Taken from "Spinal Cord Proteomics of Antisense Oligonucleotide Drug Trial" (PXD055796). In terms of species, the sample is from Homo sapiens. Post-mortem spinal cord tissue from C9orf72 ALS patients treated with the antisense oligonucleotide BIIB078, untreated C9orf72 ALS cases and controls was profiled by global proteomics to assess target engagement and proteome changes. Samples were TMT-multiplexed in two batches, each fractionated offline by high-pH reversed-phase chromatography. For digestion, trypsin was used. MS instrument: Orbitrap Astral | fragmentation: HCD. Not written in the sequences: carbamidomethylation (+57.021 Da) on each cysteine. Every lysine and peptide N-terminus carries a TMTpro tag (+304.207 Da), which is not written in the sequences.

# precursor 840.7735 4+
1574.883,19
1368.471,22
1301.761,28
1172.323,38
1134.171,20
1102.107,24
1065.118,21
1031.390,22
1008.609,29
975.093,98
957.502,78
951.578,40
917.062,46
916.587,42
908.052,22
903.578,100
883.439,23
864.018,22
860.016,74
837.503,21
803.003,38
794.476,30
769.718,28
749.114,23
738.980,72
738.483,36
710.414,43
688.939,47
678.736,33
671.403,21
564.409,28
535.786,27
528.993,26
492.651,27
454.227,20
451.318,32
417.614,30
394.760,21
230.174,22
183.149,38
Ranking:
1. IKPSTLQVENISIGGVLVPLELK 90%
Mods: only the fixed ones; Chemical formula: C136[13C]21H270N30[15N]6O42; Monoisotopic mass: 3359.0625 Da; Explained intensity: 31%; Cleavages seen: 7 of 22; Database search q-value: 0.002; Order not fixed by the main ion series: I1-Q7, I11-V18, P19-E21
What each peak is: y4-H2O 2+ at 394.760 | y1 at 451.318 | y2 at 564.409 | b7 2+ at 688.939 | b8 2+ at 738.483 | b9-NH3 2+ at 794.476 | b9 2+ at 803.003 | b10 2+ at 860.016 | y5 at 903.578 | b11-NH3 2+ at 908.052 | b15-NH3 2+ at 1065.118